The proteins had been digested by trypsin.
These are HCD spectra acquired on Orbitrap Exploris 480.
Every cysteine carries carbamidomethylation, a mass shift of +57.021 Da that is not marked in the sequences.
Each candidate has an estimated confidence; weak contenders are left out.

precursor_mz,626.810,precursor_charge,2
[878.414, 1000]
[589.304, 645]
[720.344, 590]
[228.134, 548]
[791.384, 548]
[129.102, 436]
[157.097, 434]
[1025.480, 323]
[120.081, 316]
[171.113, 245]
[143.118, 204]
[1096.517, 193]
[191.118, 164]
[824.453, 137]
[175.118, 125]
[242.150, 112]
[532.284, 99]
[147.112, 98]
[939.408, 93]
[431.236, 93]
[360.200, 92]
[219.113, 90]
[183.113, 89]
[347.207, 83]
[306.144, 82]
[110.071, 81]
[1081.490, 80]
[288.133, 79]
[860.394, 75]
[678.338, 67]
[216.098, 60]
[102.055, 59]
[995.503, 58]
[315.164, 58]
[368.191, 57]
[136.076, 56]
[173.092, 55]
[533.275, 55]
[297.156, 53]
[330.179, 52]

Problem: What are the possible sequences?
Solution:
1. GVAFSAMGTAGQR: secure

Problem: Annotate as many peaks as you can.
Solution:
* 175.118 = y1
* 360.200 = y3
* 431.236 = y4
* 532.284 = y5
* 589.304 = y6
* 720.344 = y7
* 791.384 = y8
* 878.414 = y9
* 1025.480 = y10
* 1096.517 = y11
* 157.097 = b2
* 228.134 = b3
* 533.275 = b6
* 129.102 = a2
* 143.118 = VA-28 internal
* 171.113 = VA internal
* 173.092 = TA internal
* 191.118 = AF-28 internal
* 219.113 = AF internal
* 288.133 = AFS-18 internal
* 306.144 = AFS internal
* 120.081 = imm. F

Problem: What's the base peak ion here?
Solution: You are looking at y9 at m/z 878.414, which corresponds to the last 9 residues (SAMGTAGQR), charge 1+.

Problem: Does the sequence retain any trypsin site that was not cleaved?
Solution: No missed cleavages.

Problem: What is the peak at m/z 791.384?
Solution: At m/z 791.384: y8, corresponding to the last 8 residues (AMGTAGQR), charge 1+.

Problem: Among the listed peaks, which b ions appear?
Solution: b2, b3 and b6.